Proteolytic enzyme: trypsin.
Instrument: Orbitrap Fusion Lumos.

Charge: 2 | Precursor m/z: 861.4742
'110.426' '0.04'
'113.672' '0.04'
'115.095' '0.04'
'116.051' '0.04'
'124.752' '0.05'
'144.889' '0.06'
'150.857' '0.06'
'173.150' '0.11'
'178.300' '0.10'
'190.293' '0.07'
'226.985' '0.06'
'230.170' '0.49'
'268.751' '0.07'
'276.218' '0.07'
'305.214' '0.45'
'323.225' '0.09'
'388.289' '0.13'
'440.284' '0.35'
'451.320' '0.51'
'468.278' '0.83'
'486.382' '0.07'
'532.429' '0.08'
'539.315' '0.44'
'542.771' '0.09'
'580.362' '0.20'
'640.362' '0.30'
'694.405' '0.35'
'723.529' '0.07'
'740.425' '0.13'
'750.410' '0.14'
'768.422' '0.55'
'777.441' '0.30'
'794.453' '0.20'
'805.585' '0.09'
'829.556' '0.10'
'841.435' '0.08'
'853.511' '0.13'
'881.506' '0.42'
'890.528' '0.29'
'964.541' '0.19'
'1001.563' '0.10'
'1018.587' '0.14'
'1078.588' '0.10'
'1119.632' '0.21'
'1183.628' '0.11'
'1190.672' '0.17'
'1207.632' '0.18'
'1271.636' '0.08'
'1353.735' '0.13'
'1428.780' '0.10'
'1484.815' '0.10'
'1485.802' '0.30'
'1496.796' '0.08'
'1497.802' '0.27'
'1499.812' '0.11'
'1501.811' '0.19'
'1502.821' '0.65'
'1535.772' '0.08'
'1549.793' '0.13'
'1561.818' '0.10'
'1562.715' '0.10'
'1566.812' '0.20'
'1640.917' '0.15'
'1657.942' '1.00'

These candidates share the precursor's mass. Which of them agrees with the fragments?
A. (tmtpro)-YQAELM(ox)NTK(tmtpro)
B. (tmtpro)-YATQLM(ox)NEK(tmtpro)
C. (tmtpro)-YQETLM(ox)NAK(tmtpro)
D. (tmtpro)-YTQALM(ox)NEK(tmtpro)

Best fit: B
Compare the matched b and y ions: 3 for A, 11 for B, 3 for C and 8 for D.

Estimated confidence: 99%
Fragment matches: 305.214 is tag ion; 440.284 is a1; 451.320 is y1; 468.278 is b1; 539.315 is b2; 580.362 is y2; 640.362 is b3; 694.405 is y3; 740.425 is a4; 750.410 is b4-H2O; 768.422 is b4; 777.441 is y4-CH4SO; 841.435 is y4; 853.511 is a5; 881.506 is b5; 890.528 is y5-CH4SO; 964.541 is b6-CH4SO; 1018.587 is y6-CH4SO; 1078.588 is b7-CH4SO; 1119.632 is y7-CH4SO; 1183.628 is y7; 1190.672 is y8-CH4SO; 1207.632 is b8-CH4SO; 1271.636 is b8